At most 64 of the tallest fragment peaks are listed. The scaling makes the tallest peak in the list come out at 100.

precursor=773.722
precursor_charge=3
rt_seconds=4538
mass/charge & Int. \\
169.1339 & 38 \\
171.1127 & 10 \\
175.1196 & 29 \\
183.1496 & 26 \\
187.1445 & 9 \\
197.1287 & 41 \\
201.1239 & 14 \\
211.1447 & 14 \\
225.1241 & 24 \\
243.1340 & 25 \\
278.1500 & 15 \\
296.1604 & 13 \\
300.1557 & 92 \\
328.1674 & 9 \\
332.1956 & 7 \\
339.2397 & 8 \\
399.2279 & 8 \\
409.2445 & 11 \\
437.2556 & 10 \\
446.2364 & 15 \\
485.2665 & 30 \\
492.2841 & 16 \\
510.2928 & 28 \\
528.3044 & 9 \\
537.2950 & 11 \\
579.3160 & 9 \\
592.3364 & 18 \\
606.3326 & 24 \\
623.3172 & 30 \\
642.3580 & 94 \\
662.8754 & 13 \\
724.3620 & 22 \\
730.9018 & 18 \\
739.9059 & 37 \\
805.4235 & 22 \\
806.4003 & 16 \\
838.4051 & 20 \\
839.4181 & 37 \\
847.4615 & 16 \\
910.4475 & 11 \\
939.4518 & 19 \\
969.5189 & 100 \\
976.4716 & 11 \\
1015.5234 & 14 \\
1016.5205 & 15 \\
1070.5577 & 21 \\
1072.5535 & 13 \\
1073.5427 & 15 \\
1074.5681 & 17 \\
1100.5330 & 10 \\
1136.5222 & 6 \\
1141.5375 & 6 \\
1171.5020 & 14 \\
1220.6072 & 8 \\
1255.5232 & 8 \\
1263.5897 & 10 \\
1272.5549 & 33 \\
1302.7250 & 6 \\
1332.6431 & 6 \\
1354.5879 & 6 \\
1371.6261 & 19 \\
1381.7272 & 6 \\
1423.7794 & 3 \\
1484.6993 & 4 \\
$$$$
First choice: ESSYSSLSPPTLTPVMPVNAGGK
Confidence: high
Mods: none | Monoisotopic mass: 2318.1464 Da | Matched intensity: 34% | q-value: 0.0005 | Protein: Probable JmjC domain-containing histone demethylation protein 2C (Jmjd1c, Q69ZK6) | Residues: 1032-1054 | Organism: Mus musculus | Measured neutral mass: 2318.144 Da | Residues the ladder does not order: E1-S8, P10-T11, P14-M16, P17-V18, A20-K23
Ions assigned:
mz,ion
278.1500,PPT-H2O internal
296.1604,PPT internal
328.1674,PVM internal
332.1956,y4
409.2445,PPTL internal
446.2364,y5
485.2665,y10++
510.2928,PPTLT internal
592.3364,y12++
642.3580,y7
730.9018,y15-H2O++
739.9059,y15++
969.5189,y10
1070.5577,y11
1136.5222,b11
1332.6431,b13-H2O
1381.7272,y14

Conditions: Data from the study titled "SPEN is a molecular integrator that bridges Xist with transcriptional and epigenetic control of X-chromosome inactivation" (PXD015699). Sample source (organism): Mus musculus. The proteins had been digested by trypsin. For these measurements the instrument was Q Exactive HF-X and fragmentation was done by HCD.